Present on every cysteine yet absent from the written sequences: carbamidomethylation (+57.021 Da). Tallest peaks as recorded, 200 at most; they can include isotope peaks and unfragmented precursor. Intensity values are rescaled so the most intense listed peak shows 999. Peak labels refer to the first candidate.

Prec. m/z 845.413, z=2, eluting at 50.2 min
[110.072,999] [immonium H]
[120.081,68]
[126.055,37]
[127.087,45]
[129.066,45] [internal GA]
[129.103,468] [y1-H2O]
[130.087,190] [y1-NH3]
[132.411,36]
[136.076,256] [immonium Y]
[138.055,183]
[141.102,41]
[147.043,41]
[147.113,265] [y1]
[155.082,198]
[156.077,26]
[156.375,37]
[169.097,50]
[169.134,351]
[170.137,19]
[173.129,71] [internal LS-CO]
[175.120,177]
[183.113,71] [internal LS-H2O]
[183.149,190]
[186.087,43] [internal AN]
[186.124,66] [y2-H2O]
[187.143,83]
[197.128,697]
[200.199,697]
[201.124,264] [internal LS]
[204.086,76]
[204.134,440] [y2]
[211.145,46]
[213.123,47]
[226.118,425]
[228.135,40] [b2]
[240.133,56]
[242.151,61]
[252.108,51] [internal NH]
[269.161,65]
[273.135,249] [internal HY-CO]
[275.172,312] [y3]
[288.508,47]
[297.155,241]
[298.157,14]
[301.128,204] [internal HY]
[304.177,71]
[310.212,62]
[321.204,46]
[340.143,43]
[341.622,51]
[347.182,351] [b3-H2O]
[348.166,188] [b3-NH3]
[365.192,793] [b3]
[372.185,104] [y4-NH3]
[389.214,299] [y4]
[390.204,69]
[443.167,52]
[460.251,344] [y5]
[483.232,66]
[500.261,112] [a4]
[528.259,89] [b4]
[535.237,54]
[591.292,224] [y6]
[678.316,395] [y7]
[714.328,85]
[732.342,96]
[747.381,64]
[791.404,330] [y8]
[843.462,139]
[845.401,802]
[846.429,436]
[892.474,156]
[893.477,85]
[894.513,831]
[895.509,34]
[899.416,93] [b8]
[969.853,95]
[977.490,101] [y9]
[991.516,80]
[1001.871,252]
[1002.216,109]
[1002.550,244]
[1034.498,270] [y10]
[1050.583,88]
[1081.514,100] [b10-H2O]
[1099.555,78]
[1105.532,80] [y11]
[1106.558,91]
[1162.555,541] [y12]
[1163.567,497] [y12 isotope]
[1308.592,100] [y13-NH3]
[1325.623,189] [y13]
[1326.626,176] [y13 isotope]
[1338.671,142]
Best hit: LNHYGAGWLSMANAGK
Confidence in the match: secure, 99%
PTMs: none
Elemental formula: C75H112N22O21S
Calculated mass: 1688.8093 Da
Share of listed intensity explained: 53%
Bond coverage: 14 of 15
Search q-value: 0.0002
From protein: Peptidyl-prolyl cis-trans isomerase (Ppib, A0A7M6UEA8)
Residues the ladder does not order: L1-N2

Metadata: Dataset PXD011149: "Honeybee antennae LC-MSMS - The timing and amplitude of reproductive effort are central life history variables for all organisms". The biological source of the sample is Apis mellifera. Enzymatic digestion was performed using trypsin. Note that the instrument was Q Exactive.